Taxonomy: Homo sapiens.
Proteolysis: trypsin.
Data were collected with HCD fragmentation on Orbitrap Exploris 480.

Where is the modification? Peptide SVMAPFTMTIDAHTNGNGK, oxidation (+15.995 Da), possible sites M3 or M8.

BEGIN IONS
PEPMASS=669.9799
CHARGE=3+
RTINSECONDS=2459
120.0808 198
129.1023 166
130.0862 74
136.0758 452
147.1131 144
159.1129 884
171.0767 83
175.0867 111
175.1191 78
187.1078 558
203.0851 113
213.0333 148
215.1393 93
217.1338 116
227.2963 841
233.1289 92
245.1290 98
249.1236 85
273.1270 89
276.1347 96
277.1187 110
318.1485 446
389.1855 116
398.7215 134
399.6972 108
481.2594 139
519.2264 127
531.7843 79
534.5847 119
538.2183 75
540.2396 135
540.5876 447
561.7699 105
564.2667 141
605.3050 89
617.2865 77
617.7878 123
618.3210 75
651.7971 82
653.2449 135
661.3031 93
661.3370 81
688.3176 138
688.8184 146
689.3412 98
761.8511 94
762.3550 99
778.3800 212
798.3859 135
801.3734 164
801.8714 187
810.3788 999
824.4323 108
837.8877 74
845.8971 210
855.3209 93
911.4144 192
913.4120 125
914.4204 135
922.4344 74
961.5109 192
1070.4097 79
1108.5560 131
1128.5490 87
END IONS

The site that agrees with b3 at 318.1485, y13(2+) at 688.3176 and y15(2+) at 810.3788 is M8 and not M3. M8 carries the modification: SVMAPFTM[Oxidation]TIDAHTNGNGK.

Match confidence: 99%
What each peak is:
imm F	120.0808
y1-H2O	129.1023
y1-NH3	130.0862
y1	147.1131
a2	159.1129
b2	187.1078
internal-MA	203.0851
internal-TI	215.1393
internal-PF-CO	217.1338
internal-PF	245.1290
internal-FT	249.1236
b3	318.1485
b4	389.1855
y8(2+)	399.6972
y16(3+)	564.2667
y13(2+)	688.3176
y13(2+)+i	688.8184
y14(2+)	761.8511
y14(2+)+i	762.3550
y15-CH4SO(2+)	778.3800
y8	798.3859
y15-H2O(2+)	801.3734
y15-NH3(2+)	801.8714
y15(2+)	810.3788
y17(2+)	911.4144
y9	913.4120
y9+i	914.4204